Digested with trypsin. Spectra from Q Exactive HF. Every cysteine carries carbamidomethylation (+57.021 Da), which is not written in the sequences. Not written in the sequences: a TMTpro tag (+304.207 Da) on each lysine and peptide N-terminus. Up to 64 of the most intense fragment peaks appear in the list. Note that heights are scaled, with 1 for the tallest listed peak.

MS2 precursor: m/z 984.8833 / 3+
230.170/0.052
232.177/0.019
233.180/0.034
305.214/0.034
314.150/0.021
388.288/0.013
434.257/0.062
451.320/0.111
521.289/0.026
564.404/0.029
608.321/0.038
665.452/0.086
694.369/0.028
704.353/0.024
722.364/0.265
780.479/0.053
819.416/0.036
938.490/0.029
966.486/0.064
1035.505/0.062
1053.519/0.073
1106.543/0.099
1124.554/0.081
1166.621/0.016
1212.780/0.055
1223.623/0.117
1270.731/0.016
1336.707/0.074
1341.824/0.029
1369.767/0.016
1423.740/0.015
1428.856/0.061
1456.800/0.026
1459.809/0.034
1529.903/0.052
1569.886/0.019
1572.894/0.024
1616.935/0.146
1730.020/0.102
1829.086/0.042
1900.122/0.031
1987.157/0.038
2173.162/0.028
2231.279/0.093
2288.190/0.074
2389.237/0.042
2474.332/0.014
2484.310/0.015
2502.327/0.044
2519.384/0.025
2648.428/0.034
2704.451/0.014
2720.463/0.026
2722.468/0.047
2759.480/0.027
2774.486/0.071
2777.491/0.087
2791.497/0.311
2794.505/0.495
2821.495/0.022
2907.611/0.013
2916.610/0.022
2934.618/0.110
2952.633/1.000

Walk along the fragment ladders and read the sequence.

Precursor: m/z 984.8833; charge: 3+; neutral mass: 2951.628 Da.

With water plus a proton (19.018) as the starting point, the y ladder from the C-terminus reads:
y1 451.320: +432.302 = K(+304.21)
y2 564.404: +113.084 = L/I
y3 665.452: +101.048 = T
y4 780.479: +115.027 = D
y5 1212.780: +432.301 = K(+304.21)
y6 1341.824: +129.044 = E
y7 1428.856: +87.032 = S
y8 1529.903: +101.047 = T
y9 1616.935: +87.032 = S
y10 1730.020: +113.085 = L/I
y11 1829.086: +99.066 = V
y12 1900.122: +71.036 = A
y13 1987.157: +87.035 = S
y15 2231.279: +244.122 = a gap that may be F + P, or L/I + M (this step gives no order)
y ion 2519.384: +288.105 = a gap that may be C(+57.02) + Q (this step gives no order)
From the final y ion to the whole peptide (MH+): 433.25 = E with the terminal +304.21

Reading from the N-terminal end, the b series starts at a proton (1.007):
b1 434.257: +433.250 = E with the terminal +304.21
b2 521.289: +87.032 = S
b3 608.321: +87.032 = S
b4 722.364: +114.043 = N
b5 819.416: +97.052 = P
b6 966.486: +147.070 = F
b7 1053.519: +87.033 = S
b8 1124.554: +71.035 = A
b9 1223.623: +99.069 = V
b10 1336.707: +113.084 = L/I
b11 1423.740: +87.033 = S
b ion 2173.162: +749.422 = residues left unassigned
b ion 2288.190: +115.028 = D
b ion 2389.237: +101.047 = T
b ion 2502.327: +113.090 = L/I
Subtracting water and the last b ion from MH+: 432.30 = K(+304.21)

We match the spectrum to ESSNPFSAVISTSEKDTIK, calculated mass 2951.627 Da. The ladders do not distinguish L from I.

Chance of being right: 0.99
Fragment assignments: cleaved tag = 305.214 | b1 = 434.257 | y1 = 451.320 | b2 = 521.289 | y2 = 564.404 | b3 = 608.321 | y3 = 665.452 | a4 = 694.369 | b4-H2O = 704.353 | b4 = 722.364 | y4 = 780.479 | b5 = 819.416 | a6 = 938.490 | b6 = 966.486 | b7-H2O = 1035.505 | b7 = 1053.519 | b8-H2O = 1106.543 | b8 = 1124.554 | y5 = 1212.780 | b9 = 1223.623 | b10 = 1336.707 | y6 = 1341.824 | b11 = 1423.740 | y7 = 1428.856 | y8 = 1529.903 | y9 = 1616.935 | y10 = 1730.020 | y11 = 1829.086 | y12 = 1900.122 | y13 = 1987.157 | b15 = 2173.162 | y15 = 2231.279 | b16 = 2288.190 | b17 = 2389.237 | a18 = 2474.332 | b18-H2O = 2484.310 | b18 = 2502.327 | y18 = 2519.384 | p = 2952.633